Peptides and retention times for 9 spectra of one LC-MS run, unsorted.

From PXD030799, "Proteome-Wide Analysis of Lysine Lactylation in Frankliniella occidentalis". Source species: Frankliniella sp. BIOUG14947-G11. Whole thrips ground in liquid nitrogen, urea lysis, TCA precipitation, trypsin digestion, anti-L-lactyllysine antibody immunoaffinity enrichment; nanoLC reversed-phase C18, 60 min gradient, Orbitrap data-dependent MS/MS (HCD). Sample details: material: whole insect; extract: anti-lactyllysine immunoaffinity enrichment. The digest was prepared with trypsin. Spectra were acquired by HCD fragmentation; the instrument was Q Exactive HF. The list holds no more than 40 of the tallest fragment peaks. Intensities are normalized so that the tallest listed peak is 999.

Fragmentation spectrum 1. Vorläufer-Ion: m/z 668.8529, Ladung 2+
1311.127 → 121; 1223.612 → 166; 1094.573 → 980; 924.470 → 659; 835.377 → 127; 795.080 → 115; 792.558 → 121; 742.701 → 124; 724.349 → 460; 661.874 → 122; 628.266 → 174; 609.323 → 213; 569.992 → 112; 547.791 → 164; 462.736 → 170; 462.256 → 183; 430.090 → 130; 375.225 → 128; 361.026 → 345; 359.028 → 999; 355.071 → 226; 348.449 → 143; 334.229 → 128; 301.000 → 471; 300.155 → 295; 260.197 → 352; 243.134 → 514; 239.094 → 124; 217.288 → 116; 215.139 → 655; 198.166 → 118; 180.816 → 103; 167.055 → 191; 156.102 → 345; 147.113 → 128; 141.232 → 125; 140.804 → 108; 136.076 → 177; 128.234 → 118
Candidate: IEGLK[+72.0211]DFSDIK - 0.90
Fragment annotation: 147.11 = y1; 260.20 = y2; 375.23 = y3; 462.26 = y4; 609.32 = y5; 724.35 = y6; 924.47 = y7; 462.74 = y7^2+; 1094.57 = y9; 547.79 = y9^2+; 1223.61 = y10; 243.13 = b2; 300.16 = b3; 215.14 = a2
RT: 53.7 min

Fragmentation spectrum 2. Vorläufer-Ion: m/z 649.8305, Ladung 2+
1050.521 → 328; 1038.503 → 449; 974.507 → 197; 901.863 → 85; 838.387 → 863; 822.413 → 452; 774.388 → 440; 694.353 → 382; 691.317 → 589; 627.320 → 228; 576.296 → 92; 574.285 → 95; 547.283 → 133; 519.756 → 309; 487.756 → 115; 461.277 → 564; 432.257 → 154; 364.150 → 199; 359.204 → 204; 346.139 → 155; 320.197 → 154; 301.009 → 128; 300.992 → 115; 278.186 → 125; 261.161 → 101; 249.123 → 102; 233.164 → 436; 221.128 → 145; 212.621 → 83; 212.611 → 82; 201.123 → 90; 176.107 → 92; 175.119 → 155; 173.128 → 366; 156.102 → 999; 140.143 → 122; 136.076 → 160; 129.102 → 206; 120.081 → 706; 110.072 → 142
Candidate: FLK[+72.0211]FGM[+15.9949]QPSR - 0.90
Fragment annotation: 175.12 = y1; 359.20 = y3; 691.32 = y6; 838.39 = y7; 1038.50 = y8; 519.76 = y8^2+; 576.30 = y9^2+; 261.16 = b2; 461.28 = b3; 627.32 = y6-64; 774.39 = y7-64; 974.51 = y8-64; 487.76 = y8-64^2+; 233.16 = a2; 120.08 = imm F
RT: 42.7 min

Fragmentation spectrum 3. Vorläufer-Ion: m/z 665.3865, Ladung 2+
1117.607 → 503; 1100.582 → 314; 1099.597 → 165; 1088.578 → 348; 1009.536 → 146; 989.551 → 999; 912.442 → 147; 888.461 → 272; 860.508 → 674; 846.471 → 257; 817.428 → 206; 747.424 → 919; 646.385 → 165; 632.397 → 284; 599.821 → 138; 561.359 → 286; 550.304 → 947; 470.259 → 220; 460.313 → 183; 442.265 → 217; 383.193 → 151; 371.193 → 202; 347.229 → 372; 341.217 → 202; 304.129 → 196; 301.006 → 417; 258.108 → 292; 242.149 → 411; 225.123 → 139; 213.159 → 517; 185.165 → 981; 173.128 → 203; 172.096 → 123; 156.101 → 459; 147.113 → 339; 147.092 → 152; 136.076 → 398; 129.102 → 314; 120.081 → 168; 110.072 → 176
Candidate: VLQEIDATLK[+72.0211]K - 0.90
Fragment annotation: 147.11 = y1; 347.23 = y2; 460.31 = y3; 561.36 = y4; 632.40 = y5; 747.42 = y6; 860.51 = y7; 989.55 = y8; 1117.61 = y9; 213.16 = b2; 341.22 = b3; 470.26 = b4; 129.10 = y1-18; 1099.60 = y9-18; 1100.58 = y9-17; 550.30 = y9-18^2+; 185.17 = a2; 442.27 = a4; 242.15 = int LQ; 258.11 = int QE; 371.19 = int LQE
RT: 44.3 min

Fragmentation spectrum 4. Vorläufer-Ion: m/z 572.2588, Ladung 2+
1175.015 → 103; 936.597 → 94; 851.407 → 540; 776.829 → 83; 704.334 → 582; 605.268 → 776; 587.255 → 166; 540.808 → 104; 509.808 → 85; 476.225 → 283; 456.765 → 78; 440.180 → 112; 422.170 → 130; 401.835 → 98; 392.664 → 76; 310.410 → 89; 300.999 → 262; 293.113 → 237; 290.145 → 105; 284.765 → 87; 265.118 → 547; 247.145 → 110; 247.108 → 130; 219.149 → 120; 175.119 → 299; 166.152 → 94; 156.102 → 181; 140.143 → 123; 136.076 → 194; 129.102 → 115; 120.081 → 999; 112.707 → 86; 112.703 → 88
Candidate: EYFVEWDR - 0.99
Fragment annotation: 175.12 = y1; 290.15 = y2; 476.23 = y3; 605.27 = y4; 704.33 = y5; 851.41 = y6; 293.11 = b2; 440.18 = b3; 587.26 = y4-18; 422.17 = b3-18; 265.12 = a2; 219.15 = int FV-28; 247.15 = int FV; 120.08 = imm F; 136.08 = imm Y
RT: 50.4 min

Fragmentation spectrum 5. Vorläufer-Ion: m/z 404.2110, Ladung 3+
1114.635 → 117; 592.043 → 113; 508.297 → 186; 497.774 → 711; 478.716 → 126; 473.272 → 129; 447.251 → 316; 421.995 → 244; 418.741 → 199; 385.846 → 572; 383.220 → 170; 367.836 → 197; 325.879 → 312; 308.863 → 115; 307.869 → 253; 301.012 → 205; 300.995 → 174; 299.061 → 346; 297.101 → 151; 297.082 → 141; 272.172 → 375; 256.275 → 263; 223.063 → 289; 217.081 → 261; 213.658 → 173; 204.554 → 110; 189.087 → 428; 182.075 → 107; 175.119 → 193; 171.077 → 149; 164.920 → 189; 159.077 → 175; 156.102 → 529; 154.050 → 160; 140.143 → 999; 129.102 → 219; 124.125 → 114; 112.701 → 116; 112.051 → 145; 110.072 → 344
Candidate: SETGAGK[+72.0211]HVPR - 0.90
Fragment annotation: 175.12 = y1; 272.17 = y2; 508.30 = y4; 383.22 = y6^2+; 418.74 = y7^2+; 447.25 = y8^2+; 497.77 = y9^2+; 217.08 = b2; 189.09 = a2; 110.07 = imm H
RT: 14.5 min

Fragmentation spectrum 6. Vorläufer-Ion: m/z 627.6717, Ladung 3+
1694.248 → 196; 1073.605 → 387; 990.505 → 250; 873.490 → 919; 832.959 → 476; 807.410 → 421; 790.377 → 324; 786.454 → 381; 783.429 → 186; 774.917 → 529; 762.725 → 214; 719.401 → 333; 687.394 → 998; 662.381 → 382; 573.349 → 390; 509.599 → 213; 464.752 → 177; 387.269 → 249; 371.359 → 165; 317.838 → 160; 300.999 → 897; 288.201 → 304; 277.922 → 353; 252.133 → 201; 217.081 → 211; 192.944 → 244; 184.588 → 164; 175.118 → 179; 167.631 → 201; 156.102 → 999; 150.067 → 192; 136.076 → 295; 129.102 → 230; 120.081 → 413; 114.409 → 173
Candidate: ESVQNHIK[+72.0211]SVNWVLR - 0.90
Fragment annotation: 175.12 = y1; 288.20 = y2; 387.27 = y3; 573.35 = y4; 687.39 = y5; 786.45 = y6; 873.49 = y7; 1073.61 = y8; 662.38 = y10^2+; 719.40 = y11^2+; 783.43 = y12^2+; 832.96 = y13^2+; 217.08 = b2; 774.92 = y12-17^2+; 790.38 = b7-18; 990.51 = b8-18
RT: 48.2 min

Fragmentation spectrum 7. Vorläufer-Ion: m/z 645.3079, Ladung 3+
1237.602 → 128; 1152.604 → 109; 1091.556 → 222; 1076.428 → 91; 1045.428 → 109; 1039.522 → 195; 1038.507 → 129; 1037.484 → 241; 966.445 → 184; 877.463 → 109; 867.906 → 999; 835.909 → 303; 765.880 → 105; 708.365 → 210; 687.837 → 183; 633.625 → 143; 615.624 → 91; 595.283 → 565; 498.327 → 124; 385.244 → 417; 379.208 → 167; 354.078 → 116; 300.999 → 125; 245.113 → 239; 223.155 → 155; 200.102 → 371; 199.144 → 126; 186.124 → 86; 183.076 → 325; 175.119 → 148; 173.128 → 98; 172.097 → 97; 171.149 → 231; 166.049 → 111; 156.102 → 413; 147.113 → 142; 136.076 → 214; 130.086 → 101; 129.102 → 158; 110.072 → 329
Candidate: AQGM[+15.9949]GVHK[+72.0211]AEEISEFGR - 0.90
Fragment annotation: 175.12 = y1; 379.21 = y3; 595.28 = y5; 708.37 = y6; 966.45 = y8; 1037.48 = y9; 1237.60 = y10; 687.84 = y11^2+; 765.88 = y13^2+; 867.91 = y15^2+; 200.10 = b2; 835.91 = y15-64^2+; 183.08 = b2-17; 110.07 = imm H
RT: 36.3 min

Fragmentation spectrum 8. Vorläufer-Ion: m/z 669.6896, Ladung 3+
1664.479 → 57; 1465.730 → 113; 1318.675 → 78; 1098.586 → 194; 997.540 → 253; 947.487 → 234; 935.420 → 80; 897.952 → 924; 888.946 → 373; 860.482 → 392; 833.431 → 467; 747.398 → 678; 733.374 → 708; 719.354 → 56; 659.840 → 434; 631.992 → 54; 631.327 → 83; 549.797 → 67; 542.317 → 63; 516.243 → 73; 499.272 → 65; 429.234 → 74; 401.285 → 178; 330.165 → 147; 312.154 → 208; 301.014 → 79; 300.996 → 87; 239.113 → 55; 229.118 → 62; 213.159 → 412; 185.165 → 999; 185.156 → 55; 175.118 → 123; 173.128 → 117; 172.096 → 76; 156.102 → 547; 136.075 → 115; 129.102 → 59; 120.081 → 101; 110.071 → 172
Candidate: IVEK[+72.0211]FGYTHISSGDLLR - 0.90
Fragment annotation: 175.12 = y1; 401.29 = y3; 747.40 = y7; 860.48 = y8; 997.54 = y9; 499.27 = y9^2+; 1098.59 = y10; 549.80 = y10^2+; 631.33 = y11^2+; 1318.68 = y12; 659.84 = y12^2+; 1465.73 = y13; 733.37 = y13^2+; 833.43 = y14^2+; 897.95 = y15^2+; 947.49 = y16^2+; 631.99 = y16^3+; 213.16 = b2; 542.32 = b4; 888.95 = y15-18^2+; 185.17 = a2; 229.12 = int VE; 239.11 = int TH; 312.15 = int EK[+72.0211]-18; 330.17 = int EK[+72.0211]; 429.23 = int VEK[+72.0211]; 110.07 = imm H; 120.08 = imm F; 136.08 = imm Y
RT: 52.8 min

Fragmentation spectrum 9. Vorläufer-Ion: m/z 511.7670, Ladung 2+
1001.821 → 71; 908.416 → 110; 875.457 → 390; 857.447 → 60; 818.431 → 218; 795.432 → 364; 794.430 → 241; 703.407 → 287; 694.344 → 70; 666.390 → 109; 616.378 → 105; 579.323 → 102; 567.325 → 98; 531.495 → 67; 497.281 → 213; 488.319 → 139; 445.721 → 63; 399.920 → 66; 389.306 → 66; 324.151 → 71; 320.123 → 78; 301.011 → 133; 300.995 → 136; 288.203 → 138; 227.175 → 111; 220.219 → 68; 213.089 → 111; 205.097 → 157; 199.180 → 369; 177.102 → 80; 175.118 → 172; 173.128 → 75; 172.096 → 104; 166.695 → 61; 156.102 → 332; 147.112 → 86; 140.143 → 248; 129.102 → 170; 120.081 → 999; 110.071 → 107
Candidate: FGDSQK[+72.0211]LR - 0.90
Fragment annotation: 175.12 = y1; 288.20 = y2; 488.32 = y3; 616.38 = y4; 703.41 = y5; 818.43 = y6; 875.46 = y7; 205.10 = b2; 320.12 = b3; 857.45 = y7-18; 177.10 = a2; 120.08 = imm F
RT: 26.4 min